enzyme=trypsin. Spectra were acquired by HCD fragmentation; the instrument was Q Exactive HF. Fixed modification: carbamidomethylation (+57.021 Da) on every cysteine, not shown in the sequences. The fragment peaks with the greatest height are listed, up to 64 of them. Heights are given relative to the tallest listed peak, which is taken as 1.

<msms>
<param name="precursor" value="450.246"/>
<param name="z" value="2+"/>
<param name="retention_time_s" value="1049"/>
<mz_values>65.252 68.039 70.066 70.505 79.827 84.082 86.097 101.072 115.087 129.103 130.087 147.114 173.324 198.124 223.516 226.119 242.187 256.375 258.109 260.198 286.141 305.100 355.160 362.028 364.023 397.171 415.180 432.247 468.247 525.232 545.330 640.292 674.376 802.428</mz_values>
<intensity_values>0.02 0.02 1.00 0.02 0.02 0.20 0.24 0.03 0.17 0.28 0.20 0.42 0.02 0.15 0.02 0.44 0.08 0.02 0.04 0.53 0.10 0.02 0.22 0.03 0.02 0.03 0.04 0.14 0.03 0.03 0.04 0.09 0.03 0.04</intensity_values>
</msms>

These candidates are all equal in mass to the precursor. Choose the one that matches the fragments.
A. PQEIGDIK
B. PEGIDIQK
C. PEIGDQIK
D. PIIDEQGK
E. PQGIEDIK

Answer: A
Ion types: b and y; matched: 10 for A, 2 for B, 4 for C, 2 for D and 6 for E.

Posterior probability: 99%
Peaks accounted for: [(70.066, "Imm-P"), (84.082, "Imm-K-NH3"), (86.097, "Imm-L/I"), (101.072, "Imm-Q"), (129.103, "y1-H2O"), (130.087, "y1-NH3"), (147.114, "y1"), (198.124, "a2"), (226.119, "b2"), (242.187, "y2-H2O"), (258.109, "int QE"), (260.198, "y2"), (286.141, "int IGD"), (355.160, "b3"), (432.247, "y4"), (468.247, "b4"), (545.330, "y5"), (640.292, "b6"), (674.376, "y6"), (802.428, "y7")]